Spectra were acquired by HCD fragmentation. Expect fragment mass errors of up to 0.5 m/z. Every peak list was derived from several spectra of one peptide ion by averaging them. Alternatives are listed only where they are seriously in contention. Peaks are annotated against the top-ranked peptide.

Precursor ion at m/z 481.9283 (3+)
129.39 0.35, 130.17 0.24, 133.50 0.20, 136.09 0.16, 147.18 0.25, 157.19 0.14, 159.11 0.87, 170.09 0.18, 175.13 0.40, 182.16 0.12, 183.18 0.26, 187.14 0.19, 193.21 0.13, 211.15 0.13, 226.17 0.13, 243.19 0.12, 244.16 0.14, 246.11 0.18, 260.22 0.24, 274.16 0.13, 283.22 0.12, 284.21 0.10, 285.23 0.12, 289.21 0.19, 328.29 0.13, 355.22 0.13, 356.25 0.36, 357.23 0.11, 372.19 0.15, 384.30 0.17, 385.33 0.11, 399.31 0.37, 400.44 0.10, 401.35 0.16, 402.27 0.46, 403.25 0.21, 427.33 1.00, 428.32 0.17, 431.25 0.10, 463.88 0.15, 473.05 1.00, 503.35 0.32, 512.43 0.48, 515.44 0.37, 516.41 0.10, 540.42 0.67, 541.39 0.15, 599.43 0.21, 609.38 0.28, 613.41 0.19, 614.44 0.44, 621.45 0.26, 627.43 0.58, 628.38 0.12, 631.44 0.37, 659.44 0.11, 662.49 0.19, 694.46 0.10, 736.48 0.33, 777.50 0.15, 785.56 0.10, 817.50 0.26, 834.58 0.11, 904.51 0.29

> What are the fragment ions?
147.18 y_1+, 159.11 imm W, 243.19 y_2-NH3+, 260.22 y_2+, 285.23 b_2+, 328.29 a_3+, 356.25 b_3+, 357.23 b_3+ iso1, 427.33 b_4+, 428.32 b_4+ iso1, 503.35 y_4+, 540.42 b_5+, 541.39 b_5+ iso1, 609.38 b_6-H2O+, 613.41 y_5-H2O+, 627.43 b_6+, 628.38 b_6+ iso1, 631.44 y_5+, 817.50 y_6+, 904.51 y_7+

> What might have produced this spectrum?
RQAALSWQNELK
ID confidence: 0.99